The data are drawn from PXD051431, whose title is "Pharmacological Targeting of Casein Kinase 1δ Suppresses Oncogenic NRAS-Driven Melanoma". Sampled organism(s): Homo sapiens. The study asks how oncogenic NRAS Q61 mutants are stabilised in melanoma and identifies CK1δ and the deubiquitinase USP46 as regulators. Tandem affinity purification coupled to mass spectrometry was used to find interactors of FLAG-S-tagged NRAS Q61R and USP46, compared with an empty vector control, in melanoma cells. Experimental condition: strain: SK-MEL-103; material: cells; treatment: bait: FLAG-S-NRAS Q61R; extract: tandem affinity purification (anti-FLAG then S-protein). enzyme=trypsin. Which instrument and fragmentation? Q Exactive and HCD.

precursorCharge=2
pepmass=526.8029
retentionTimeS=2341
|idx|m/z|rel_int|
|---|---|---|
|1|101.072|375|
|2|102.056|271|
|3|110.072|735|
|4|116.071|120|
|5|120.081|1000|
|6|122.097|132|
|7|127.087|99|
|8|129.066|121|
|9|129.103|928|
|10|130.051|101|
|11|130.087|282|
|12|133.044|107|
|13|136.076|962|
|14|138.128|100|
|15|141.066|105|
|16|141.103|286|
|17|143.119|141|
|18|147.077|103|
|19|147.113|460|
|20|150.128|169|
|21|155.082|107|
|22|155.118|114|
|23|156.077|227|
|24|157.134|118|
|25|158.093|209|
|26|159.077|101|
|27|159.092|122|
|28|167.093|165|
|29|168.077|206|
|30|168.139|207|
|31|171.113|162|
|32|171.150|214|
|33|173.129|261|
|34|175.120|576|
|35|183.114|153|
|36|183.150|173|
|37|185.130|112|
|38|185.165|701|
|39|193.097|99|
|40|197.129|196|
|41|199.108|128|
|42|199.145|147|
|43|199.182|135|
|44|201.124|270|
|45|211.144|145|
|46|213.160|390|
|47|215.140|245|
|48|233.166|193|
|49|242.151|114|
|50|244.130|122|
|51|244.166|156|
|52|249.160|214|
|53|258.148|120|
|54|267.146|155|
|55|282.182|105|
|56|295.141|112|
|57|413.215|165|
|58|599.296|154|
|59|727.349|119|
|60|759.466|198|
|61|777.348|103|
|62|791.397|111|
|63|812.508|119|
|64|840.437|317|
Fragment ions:
147.113 → y(1) +K
413.215 → y(3) +HE
599.296 → y(4) +W
727.349 → y(5) +Q
840.437 → y(6) +L
213.160 → b(2) +VL
129.103 → y(1)-18
130.087 → y(1)-17
258.148 → y(2)-18
185.165 → a(2)
101.072 → imm. Q
102.056 → imm. E
110.072 → imm. H
159.092 → imm. W
Assignment: VLLQWHEK, almost certain
Matched intensity: 35%
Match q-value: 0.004
Species: Homo sapiens
Termini: one end was not made by the enzyme
Residues whose order the peaks leave open: V1-L2, H6-E7